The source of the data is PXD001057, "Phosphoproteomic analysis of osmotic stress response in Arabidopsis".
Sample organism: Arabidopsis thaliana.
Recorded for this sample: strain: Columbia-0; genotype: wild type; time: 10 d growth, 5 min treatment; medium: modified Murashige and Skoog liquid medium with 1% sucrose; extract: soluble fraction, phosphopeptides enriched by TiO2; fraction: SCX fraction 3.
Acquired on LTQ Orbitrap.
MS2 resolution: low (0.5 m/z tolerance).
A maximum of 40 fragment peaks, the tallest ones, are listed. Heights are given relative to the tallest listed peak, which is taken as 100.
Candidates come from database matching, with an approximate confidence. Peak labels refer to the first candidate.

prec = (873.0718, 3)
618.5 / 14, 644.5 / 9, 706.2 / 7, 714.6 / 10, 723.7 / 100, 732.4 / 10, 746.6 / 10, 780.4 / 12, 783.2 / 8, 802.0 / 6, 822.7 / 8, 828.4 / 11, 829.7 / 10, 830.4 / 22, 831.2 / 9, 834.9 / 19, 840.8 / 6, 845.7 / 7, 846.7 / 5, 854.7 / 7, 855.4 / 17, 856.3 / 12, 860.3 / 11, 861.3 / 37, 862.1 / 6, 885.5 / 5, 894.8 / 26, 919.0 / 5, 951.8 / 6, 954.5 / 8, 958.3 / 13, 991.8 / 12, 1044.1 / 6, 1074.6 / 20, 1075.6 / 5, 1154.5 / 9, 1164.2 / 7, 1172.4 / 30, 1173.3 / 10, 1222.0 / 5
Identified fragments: nothing assigned
Sequences that fit: no reliable match